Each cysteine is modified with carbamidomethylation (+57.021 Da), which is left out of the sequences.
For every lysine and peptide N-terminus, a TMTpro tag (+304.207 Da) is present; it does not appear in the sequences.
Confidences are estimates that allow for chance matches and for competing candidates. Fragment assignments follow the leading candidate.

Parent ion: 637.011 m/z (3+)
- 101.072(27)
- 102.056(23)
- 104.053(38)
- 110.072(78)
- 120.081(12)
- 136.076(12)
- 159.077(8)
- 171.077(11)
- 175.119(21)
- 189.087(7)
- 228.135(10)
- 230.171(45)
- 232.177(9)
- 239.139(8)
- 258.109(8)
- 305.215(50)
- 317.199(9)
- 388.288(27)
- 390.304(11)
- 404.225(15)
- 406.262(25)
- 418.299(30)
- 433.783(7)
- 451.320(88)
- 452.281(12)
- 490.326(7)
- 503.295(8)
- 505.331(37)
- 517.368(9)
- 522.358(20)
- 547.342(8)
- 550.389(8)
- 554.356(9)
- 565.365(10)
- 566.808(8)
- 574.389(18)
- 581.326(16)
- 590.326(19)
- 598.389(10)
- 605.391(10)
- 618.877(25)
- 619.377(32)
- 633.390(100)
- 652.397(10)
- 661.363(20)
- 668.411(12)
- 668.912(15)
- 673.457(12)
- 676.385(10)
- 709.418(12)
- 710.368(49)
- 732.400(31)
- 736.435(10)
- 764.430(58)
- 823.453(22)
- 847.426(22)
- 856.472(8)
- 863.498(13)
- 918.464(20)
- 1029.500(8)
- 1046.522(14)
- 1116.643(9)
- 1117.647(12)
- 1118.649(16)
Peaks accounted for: 633.390 [b3], 764.430 [b4], 305.215 [intact tag], 104.053 [M immonium], 505.331 [b2], 732.400 [y8], 101.072 [Q immonium], 406.262 [b1], 847.426 [y9], 175.119 [y1], 918.464 [y10], 661.363 [y7], 590.326 [y6], 404.225 [y4], 1046.522 [y11], 863.498 [b5], 736.435 [a4], 605.391 [a3], 228.135 [internal VGA], 503.295 [y5], 258.109 [internal ADA], 1029.500 [y11-NH3]
Proposed peptides:
- TVQMVQADAASVGATR | very high
Calculated monoisotopic mass: 1908.0060 Da; Share of listed intensity explained: 43%; Bond coverage: 13 of 15; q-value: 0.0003; Observed mass: 1908.011 Da; Order not fixed by the main ion series: G13-T15

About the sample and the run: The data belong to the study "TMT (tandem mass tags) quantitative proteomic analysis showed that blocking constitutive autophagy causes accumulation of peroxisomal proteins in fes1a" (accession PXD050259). This sample is of Arabidopsis thaliana origin. The sample: material: seedlings; medium: MS solid medium. Proteolysis was carried out with trypsin. The measurements used Q Exactive HF as the mass spectrometer and HCD for fragmentation.